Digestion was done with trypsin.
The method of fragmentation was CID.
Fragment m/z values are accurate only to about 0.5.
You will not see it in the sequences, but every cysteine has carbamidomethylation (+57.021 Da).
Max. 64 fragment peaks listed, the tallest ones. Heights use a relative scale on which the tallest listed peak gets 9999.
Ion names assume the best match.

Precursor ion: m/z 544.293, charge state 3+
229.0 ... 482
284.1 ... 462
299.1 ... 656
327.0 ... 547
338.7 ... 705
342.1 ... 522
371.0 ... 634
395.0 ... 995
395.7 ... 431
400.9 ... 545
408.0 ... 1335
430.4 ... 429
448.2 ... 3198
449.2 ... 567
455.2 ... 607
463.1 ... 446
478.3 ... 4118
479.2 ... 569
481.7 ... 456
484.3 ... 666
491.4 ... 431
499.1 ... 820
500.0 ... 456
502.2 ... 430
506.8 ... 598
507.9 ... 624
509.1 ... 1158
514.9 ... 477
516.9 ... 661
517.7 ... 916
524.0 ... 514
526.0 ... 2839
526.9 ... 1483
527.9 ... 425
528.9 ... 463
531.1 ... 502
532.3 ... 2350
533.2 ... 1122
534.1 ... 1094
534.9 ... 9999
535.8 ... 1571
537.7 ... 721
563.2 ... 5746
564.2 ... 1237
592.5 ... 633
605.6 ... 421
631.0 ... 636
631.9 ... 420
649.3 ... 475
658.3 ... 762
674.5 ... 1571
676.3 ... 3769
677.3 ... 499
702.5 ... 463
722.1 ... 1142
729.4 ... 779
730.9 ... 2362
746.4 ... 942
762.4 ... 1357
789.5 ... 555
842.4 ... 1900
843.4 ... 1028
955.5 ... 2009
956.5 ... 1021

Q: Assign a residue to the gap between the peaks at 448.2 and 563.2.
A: The residue matching the gap of 115.0 is aspartate (D), residue mass 115.0.

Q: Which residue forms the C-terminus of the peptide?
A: The residue is arginine (R).

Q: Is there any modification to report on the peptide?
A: None.

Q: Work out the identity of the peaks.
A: y(4) 448.2, y(5) +D 563.2, y(6) +L 676.3, y(6)²⁺ 338.7, y(7) +L 789.5, y(12)²⁺ 631.0, y(13)²⁺ +S 674.5, y(14)²⁺ +L 730.9, b(3) +GLL 284.1, b(8) 729.4, b(9) +L 842.4, b(10) +L 955.5, b(10)²⁺ 478.3, b(11)²⁺ +L 534.9, b(12)²⁺ +D 592.5, y(14)-H2O²⁺ 722.1, b(11)-H2O²⁺ 526.0, y(4) iso1 449.2, y(5) iso1 564.2, y(6) iso1 677.3, b(9) iso1 843.4, b(10) iso1 956.5

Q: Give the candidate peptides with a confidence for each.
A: GLLSTDAALLLDGDTR - 0.99